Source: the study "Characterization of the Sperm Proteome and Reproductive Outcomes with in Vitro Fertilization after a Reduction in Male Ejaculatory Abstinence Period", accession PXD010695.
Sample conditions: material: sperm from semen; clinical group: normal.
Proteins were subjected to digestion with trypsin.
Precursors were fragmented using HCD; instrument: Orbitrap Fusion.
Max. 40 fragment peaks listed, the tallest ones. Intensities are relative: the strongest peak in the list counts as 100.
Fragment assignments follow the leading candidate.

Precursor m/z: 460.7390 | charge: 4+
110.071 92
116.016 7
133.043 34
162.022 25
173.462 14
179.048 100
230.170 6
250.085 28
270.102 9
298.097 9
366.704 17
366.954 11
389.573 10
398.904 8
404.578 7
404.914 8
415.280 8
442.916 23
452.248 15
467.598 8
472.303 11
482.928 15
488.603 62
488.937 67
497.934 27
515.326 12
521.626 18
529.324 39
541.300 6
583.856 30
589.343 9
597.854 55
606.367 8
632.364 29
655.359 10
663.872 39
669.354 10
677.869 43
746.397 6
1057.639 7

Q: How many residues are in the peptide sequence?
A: 11 residues.

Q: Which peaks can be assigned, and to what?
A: y1 +C[Carbamidomethyl] (179.048); y2 +A (250.085); b3²⁺ +[TMT6plex]-LK[TMT6plex]E (415.280); b4²⁺ +N (472.303); b5 +N (1057.639); b5²⁺ (529.324); b6²⁺ +H (597.854); b6³⁺ (398.904); b7²⁺ +C[Carbamidomethyl] (677.869); b7³⁺ (452.248); b8²⁺ +H (746.397); b8³⁺ (497.934); b6-NH3²⁺ (589.343); b7-NH3²⁺ (669.354); HC[Carbamidomethyl]-CO internal (270.102); HC[Carbamidomethyl] internal (298.097); Imm-H (110.071); Imm-C(cam) (133.043); cleaved tag (230.170)

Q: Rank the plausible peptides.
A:
#1 [TMT6plex]-LK[TMT6plex]ENNHC[Carbamidomethyl]HVAC[Carbamidomethyl] (0.99)

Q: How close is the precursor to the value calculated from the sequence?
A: Referenced to the computed m/z of 460.7394, the error is -0.9 ppm.

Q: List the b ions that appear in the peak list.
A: b3, b4, b5, b6, b7 and b8.

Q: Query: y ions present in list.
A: y1 and y2.

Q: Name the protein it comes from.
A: Lysozyme-like protein 1 (LYZL1, Q6UWQ5), residues 88 to 98 (other genes whose proteins hold it: 1).